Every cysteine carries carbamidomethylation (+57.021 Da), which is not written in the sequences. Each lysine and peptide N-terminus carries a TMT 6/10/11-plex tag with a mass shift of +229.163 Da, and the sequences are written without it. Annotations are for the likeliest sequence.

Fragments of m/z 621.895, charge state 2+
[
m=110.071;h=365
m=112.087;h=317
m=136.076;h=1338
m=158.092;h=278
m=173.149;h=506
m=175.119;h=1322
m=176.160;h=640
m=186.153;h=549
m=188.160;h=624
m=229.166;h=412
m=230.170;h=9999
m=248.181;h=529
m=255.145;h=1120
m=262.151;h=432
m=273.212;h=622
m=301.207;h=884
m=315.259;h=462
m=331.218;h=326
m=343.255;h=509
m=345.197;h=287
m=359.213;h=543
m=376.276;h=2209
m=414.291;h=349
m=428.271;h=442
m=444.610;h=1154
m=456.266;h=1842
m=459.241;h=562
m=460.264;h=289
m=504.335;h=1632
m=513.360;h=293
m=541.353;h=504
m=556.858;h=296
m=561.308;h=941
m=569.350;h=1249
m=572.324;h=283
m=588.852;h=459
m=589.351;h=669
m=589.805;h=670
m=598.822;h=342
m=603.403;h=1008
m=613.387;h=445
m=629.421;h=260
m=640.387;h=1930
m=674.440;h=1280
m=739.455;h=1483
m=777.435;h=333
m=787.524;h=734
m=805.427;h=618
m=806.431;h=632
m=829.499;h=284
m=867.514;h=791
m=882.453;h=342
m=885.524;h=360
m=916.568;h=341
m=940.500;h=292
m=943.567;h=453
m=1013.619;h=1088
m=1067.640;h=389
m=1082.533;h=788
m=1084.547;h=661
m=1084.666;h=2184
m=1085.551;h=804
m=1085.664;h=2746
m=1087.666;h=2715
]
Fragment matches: 376.276 [y1], 504.335 [y2], 603.403 [y3], 674.440 [y4], 787.524 [y5], 916.568 [y6], 456.266 [b2], 569.350 [b3], 640.387 [b4], 739.455 [b5], 867.514 [b6], 428.271 [a2], 541.353 [a3], 613.387 [prec-NH3²⁺], 230.170 [tag ion]
Best hit: PELAVQK (confidence 0.99)
Chemical formula: C51[13C]8H101N11[15N]2O15
Calculated monoisotopic mass: 1241.7749 Da
Backbone bonds with an ion: 6 of 6
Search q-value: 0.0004
Neutral mass: 1241.775 Da
Residues the ladder does not order: none

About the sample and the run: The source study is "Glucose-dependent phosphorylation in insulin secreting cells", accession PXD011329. The sample was obtained from Rattus norvegicus. Experimental condition: strain: INS-1E; material: cell lysate; medium: Krebs-Ringer bicarbonate HEPES buffer; multiplexed conditions: high glucose 16.7 mM and low glucose 2.5 mM at 5, 30 and 60 min. The digest was prepared with trypsin. Acquired on LTQ Orbitrap Elite.